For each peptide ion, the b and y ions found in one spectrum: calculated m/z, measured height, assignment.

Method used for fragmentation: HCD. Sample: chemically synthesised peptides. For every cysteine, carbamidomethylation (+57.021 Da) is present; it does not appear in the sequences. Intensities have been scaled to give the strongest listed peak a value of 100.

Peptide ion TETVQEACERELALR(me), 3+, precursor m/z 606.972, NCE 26
```text
231.098=23 = b2
332.145=8 = b3
431.214=1 = b4
530.782=4 = y8++
566.301=11 = y9++
630.822=21 = y10++
694.851=62 = y11++
744.385=30 = y12++
794.909=100 = y13++
859.431=4 = y14++
```

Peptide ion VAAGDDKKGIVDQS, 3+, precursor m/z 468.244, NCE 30
```text
106.050=34 = y1
171.113=94 = b2
234.108=16 = y2
242.150=8 = b3
349.135=8 = y3
495.267=7 = y9++
581.291=26 = y11++
585.312=16 = b12++
616.810=87 = y12++
652.328=100 = y13++
785.415=12 = b8
955.521=16 = b10
```

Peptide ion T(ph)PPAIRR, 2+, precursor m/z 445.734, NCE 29
```text
175.119=10 = y1
306.701=17 = y5++
355.227=100 = y6++
444.304=2 = y3
515.341=6 = y4
612.394=23 = y5
709.447=1 = y6
```

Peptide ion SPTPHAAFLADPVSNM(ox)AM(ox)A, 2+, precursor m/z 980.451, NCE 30
```text
185.092=6 = b2
237.090=57 = y2
286.140=4 = b3
308.127=41 = y3
383.193=2 = b4
455.163=23 = y4
520.251=12 = b5
554.775=7 = b11++
569.206=17 = y5
591.289=27 = b6
603.301=11 = b12++
652.835=8 = b13++
656.238=27 = y6
662.326=31 = b7
696.351=3 = b14++
753.373=6 = b15++
755.306=2 = y7
789.358=10 = y15++
809.394=35 = b8
826.891=22 = b16++
837.884=2 = y16++
852.359=34 = y8
862.409=7 = b17++
922.478=32 = b9
935.927=3 = b18++
936.935=2 = y18++
967.386=6 = y9
993.515=36 = b10
1038.423=2 = y10
1108.542=100 = b11
1205.595=8 = b12
1304.663=42 = b13
1391.695=8 = b14
1505.738=7 = b15
1652.774=3 = b16
1723.811=2 = b17
```

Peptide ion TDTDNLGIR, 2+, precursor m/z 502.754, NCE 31
```text
175.119=23 = y1
217.082=70 = b2
288.203=6 = y2
318.130=5 = b3
345.224=59 = y3
394.717=4 = y7++
433.157=3 = b4
458.309=22 = y4
547.199=2 = b5
572.352=42 = y5
660.284=1 = b6
687.378=43 = y6
788.426=100 = y7
903.453=22 = y8
```

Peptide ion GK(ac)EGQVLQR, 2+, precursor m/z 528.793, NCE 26
```text
175.119=8 = y1
228.134=60 = b2
303.178=17 = y2
357.177=21 = b3
414.198=3 = b4
416.262=28 = y3
500.283=5 = y8++
515.330=20 = y4
542.257=4 = b5
641.325=5 = b6
643.389=8 = y5
700.410=62 = y6
754.409=3 = b7
829.453=100 = y7
882.468=1 = b8
```

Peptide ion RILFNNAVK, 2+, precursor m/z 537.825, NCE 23
```text
147.113=78 = y1
246.181=36 = y2
270.192=3 = b2
317.218=7 = y3
379.719=48 = b6++
383.277=9 = b3
415.238=79 = b7++
431.261=3 = y4
464.772=14 = b8++
545.304=4 = y5
644.388=11 = b5
692.373=3 = y6
758.431=34 = b6
805.457=2 = y7
829.468=89 = b7
928.536=100 = b8
```

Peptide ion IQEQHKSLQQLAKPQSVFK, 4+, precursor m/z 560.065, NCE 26
```text
147.113=15 = y1
242.150=23 = b2
353.200=8 = y6++
580.337=15 = y15+++
637.367=8 = y11++
666.037=100 = y17+++
705.393=15 = y6
708.724=77 = y18+++
737.425=8 = y13++
```

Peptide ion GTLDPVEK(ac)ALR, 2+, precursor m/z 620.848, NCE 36
```text
159.076=11 = b2
175.119=7 = y1
272.160=2 = b3
288.203=3 = y2
359.240=5 = y3
387.187=4 = b4
427.758=24 = y7++
485.272=1 = y8++
529.346=12 = y4
658.388=26 = y5
757.457=15 = y6
854.509=100 = y7
969.536=19 = y8
1082.620=3 = y9
```

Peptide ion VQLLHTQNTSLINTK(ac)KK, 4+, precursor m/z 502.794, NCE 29
```text
147.113=19 = y1
228.134=68 = b2
273.684=2 = y4++
275.208=7 = y2
330.706=14 = y5++
341.218=7 = b3
387.248=24 = y6++
443.790=10 = y7++
445.313=8 = y3
467.759=2 = b8++
487.306=10 = y8++
518.283=3 = b9++
518.958=66 = y13+++
537.830=8 = y9++
546.361=19 = y4
556.653=22 = y14+++
594.348=100 = y15+++
594.851=13 = y10++
637.034=26 = y16+++
658.880=9 = y11++
660.404=89 = y5
709.404=37 = y12++
773.488=60 = y6
777.934=40 = y13++
834.476=9 = y14++
886.572=25 = y7
973.604=18 = y8
1122.590=2 = b10
```

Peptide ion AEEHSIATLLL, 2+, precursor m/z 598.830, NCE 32
```text
132.102=40 = y1
245.186=68 = y2
476.740=11 = b9++
554.221=14 = b5
667.305=33 = b6
738.342=33 = b7
839.389=100 = b8
952.473=76 = b9
1065.557=18 = b10
```